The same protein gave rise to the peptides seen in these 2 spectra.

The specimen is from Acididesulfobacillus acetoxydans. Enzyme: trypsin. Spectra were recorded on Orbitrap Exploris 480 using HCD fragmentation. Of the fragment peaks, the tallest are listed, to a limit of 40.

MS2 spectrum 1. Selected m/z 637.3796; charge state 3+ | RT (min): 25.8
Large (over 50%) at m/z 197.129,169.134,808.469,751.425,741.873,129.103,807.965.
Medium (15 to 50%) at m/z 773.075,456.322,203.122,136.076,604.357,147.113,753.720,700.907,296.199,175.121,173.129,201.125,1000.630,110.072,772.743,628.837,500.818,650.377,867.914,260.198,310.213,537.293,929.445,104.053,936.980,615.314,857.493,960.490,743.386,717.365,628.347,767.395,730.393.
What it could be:
#1 VPVITTGAGNPGKYVPVLK, probability 99%
Peaks accounted for: y1-H2O (129.103); imm(Y) (136.076); y1 (147.113); a2 (169.134); b2 (197.129); y2 (260.198); b3 (296.199); int. PVI (310.213); y4 (456.322); y9^2 (500.818); y18^3 (604.357); y13^2 (650.377); y14^2 (700.907); y15^2 (751.425); y16^2 (807.965); y16^2 M+1 (808.469); y17^2 (857.493); y9 (1000.630)

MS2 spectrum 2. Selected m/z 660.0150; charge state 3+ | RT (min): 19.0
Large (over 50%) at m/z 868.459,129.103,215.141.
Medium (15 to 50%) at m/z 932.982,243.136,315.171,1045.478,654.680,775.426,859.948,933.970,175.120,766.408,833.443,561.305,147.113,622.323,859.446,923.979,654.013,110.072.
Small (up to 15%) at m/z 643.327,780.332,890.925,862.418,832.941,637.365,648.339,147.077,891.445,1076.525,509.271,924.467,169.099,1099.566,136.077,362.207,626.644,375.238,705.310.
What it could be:
#1 LEADGRAKEELEKFGTGK, probability 99%
Peaks accounted for: y1-H2O (129.103); y1 (147.113); a2 (215.141); b2 (243.136); y4 (362.207); y5 (509.271); y17^3 (622.323); y6 (637.365); parent-H2O^3 (654.013); y7 (766.408); y14^2 (775.426); y15^2 (832.941); y15^2 M+1 (833.443); y16-H2O^2 (859.446); y16-NH3^2 (859.948); y16^2 (868.459); y17-H2O^2 (923.979); y17-NH3^2 (924.467); y17^2 (932.982)

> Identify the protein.
Probable nitronate monooxygenase (DEACI_0862, A0A8S0W9N1).

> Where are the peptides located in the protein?
VPVITTGAGNPGKYVPVLK (98-116), LEADGRAKEELEKFGTGK (252-269).

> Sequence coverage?
The peptides include 37 of the 323 residues of the protein (11%).